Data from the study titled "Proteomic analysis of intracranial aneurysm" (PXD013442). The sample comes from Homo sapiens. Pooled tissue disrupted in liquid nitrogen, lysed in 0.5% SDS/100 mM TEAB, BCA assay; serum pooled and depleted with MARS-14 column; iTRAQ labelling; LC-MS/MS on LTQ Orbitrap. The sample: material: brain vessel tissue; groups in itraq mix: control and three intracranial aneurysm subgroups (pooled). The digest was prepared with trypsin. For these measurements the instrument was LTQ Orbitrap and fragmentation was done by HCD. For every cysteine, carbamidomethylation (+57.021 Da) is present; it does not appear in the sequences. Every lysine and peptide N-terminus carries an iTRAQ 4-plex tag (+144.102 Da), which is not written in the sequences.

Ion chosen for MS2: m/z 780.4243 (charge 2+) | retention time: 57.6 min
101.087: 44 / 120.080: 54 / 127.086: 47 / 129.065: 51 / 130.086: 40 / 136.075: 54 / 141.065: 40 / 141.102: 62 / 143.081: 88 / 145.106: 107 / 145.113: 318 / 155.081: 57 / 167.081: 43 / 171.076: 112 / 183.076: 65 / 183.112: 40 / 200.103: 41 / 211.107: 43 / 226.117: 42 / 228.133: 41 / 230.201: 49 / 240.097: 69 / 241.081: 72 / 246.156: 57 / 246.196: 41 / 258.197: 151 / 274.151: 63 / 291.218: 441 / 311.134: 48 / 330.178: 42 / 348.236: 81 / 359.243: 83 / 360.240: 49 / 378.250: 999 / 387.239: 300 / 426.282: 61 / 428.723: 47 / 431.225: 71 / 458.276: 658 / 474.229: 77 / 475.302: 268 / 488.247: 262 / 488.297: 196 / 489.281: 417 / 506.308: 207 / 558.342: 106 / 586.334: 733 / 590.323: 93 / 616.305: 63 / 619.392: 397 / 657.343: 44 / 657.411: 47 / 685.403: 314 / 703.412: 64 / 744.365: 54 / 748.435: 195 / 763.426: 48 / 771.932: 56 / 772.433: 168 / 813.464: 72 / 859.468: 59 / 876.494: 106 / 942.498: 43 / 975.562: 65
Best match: EVDQQLLSVQTR
Reliability: 0.90
PTMs: only the fixed ones
Chemical formula: C63[13C]3H114N19[15N]O23
Calculated monoisotopic mass: 1558.8437 Da
Species: Homo sapiens
Measured neutral mass: 1558.834 Da
Residues the ladder does not order: V2-D3, S8-R12
Explained peaks:
101.087: 44 (?) / 120.080: 54 (?) / 127.086: 47 (?) / 129.065: 51 (?) / 130.086: 40 (?) / 136.075: 54 (?) / 141.065: 40 (?) / 141.102: 62 (?) / 143.081: 88 (?) / 145.106: 107 (?) / 145.113: 318 (?) / 155.081: 57 (?) / 167.081: 43 (?) / 171.076: 112 (?) / 183.076: 65 (?) / 183.112: 40 (?) / 200.103: 41 (?) / 211.107: 43 (?) / 226.117: 42 (?) / 228.133: 41 (?) / 230.201: 49 (?) / 240.097: 69 (?) / 241.081: 72 (?) / 246.156: 57 (a_1) / 246.196: 41 (?) / 258.197: 151 (?) / 274.151: 63 (b_1) / 291.218: 441 (?) / 311.134: 48 (?) / 330.178: 42 (?) / 348.236: 81 (?) / 359.243: 83 (?) / 360.240: 49 (?) / 378.250: 999 (?) / 387.239: 300 (?) / 426.282: 61 (?) / 428.723: 47 (?) / 431.225: 71 (?) / 458.276: 658 (?) / 474.229: 77 (?) / 475.302: 268 (?) / 488.247: 262 (b_3) / 488.297: 196 (?) / 489.281: 417 (?) / 506.308: 207 (?) / 558.342: 106 (?) / 586.334: 733 (?) / 590.323: 93 (y_5) / 616.305: 63 (b_4) / 619.392: 397 (?) / 657.343: 44 (?) / 657.411: 47 (?) / 685.403: 314 (y_6-H2O) / 703.412: 64 (y_6) / 744.365: 54 (b_5) / 748.435: 195 (?) / 763.426: 48 (?) / 771.932: 56 (?) / 772.433: 168 (?) / 813.464: 72 (?) / 859.468: 59 (?) / 876.494: 106 (?) / 942.498: 43 (?) / 975.562: 65 (?)